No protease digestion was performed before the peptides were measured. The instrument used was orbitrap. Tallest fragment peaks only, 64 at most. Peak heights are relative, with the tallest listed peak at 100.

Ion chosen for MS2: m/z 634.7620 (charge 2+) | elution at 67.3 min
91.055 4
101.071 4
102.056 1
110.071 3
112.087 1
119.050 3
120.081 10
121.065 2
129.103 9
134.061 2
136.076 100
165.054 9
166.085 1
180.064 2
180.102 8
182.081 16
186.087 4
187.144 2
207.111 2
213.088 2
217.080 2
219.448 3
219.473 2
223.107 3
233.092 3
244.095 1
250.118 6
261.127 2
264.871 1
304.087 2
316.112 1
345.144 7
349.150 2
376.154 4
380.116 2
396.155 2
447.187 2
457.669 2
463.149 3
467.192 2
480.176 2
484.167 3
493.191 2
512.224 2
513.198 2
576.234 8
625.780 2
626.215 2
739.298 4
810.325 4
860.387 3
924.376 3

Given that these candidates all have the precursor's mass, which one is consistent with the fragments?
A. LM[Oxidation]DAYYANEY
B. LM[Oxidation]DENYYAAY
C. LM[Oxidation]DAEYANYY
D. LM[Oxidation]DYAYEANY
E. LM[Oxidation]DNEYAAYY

The answer is C.

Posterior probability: 99%
Peak labels: {"102.056": "Imm-E", "136.076": "Imm-Y", "182.081": "y(1)", "186.087": "internal AN", "261.127": "b(2)", "316.112": "internal DAE", "345.144": "y(2)", "349.150": "internal YAN", "376.154": "b(3)", "447.187": "b(4)", "463.149": "internal M[Oxidation]DAE", "513.198": "y(4)-NH3", "576.234": "b(5)", "739.298": "b(6)", "810.325": "b(7)", "924.376": "b(8)"}